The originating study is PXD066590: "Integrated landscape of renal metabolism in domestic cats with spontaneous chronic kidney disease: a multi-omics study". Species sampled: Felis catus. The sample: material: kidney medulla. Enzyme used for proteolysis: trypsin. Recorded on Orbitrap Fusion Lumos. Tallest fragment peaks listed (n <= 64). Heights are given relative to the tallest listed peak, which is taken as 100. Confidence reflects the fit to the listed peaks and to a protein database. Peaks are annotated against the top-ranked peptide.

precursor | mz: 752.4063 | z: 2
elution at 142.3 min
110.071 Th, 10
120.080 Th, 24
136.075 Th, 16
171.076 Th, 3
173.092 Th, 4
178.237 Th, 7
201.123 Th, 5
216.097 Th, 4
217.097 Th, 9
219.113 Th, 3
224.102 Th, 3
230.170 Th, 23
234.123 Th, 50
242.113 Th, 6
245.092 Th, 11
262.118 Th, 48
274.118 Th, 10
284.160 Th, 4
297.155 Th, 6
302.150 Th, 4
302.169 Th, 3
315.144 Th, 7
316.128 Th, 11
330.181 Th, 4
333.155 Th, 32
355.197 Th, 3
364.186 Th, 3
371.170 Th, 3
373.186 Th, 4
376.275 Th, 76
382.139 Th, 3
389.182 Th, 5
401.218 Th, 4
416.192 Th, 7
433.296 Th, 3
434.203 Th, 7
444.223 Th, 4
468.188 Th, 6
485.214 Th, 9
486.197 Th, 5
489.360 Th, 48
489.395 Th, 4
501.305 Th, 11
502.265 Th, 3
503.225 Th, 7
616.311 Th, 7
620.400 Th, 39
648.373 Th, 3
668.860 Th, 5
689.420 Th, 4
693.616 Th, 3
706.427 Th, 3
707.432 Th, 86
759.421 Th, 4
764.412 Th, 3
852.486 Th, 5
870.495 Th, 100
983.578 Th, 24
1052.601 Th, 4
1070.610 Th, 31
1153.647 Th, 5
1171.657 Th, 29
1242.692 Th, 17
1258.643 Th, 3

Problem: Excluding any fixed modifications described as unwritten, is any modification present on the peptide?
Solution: Yes, it carries a TMT 6/10/11-plex tag on K11.

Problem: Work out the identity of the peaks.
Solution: y1 376.275, y2 489.360, y3 620.400, y4 707.432, y5 870.495, y6 983.578, y7 1070.610, y8 1171.657, y9 1242.692, b2 262.118, b3 333.155, b4 434.203, y4-H2O 689.420, y5-H2O 852.486, y7-H2O 1052.601, y8-H2O 1153.647, b2-NH3 245.092, b3-H2O 315.144, b3-NH3 316.128, b4-H2O 416.192, b5-H2O 503.225, b6-H2O 616.311, a2 234.123, AT internal 173.092, SL internal 201.123, FA internal 219.113, TSL-H2O internal 284.160, TSL internal 302.169, SLY internal 364.186, YSM internal 382.139, immonium F 120.080, immonium Y 136.075, whole tag 230.170

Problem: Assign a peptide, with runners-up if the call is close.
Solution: NFATSLYSMIK(tmt) 0.99

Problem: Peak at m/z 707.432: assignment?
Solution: That's y4 at m/z 707.432, in other words the last 4 residues (SMIK), charge 1+.

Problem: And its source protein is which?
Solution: Annexin (ANXA5, A0ABI7XV86), residues 293 to 303.

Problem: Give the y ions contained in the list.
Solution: y1, y2, y3, y4, y5, y6, y7, y8 and y9.